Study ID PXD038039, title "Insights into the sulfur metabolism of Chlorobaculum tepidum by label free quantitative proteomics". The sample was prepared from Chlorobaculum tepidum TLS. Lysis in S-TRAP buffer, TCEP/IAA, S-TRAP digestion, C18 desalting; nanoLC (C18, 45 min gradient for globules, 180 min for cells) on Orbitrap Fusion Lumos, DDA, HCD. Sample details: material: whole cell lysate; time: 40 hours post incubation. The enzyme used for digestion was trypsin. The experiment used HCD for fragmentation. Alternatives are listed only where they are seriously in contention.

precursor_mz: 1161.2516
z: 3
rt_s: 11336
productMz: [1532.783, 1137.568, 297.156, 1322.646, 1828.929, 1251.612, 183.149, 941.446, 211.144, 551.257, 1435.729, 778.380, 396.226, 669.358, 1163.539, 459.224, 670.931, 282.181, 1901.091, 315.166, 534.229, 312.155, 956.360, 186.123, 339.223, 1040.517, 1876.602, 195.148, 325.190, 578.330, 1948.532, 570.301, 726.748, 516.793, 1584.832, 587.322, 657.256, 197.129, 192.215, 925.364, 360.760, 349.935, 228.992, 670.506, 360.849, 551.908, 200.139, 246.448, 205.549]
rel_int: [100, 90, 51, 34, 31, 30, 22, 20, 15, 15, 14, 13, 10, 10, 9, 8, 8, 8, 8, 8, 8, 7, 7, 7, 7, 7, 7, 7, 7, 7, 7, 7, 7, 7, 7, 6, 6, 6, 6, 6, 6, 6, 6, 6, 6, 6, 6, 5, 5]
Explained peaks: PI-CO internal (183.149), PV internal (197.129), a2 (200.139), PI internal (211.144), PLA internal (282.181), b3-H2O (297.156), b3 (315.166), PLAN internal (396.226), y4-NH3 (534.229), y4 (551.257), PAQPLA internal (578.330), y6 (778.380), y7 (941.446), y8 (1040.517), y9 (1137.568), b10 (1163.539), y10 (1251.612), y11 (1322.646), y12 (1435.729), y13 (1532.783), y16 (1828.929)
Peptide: LNSFDNPIFDLTLYPAQPLANPVYNINFDR (strong)
Modified residues: none
Elemental formula: C162H237N39O47
Calculated monoisotopic mass: 3480.7354 Da
Mass error: -0.7 ppm
Explained intensity: 73%
Bond coverage: 12 of 29
Source protein: Uncharacterized protein (CT1804, Q8KBI3)
Species: Chlorobaculum tepidum
Specificity: one end was not made by the enzyme
Order taken from the database: L1-S3, F4-D10, L11-Y14, P15-Q17, N25-I26, N27-R30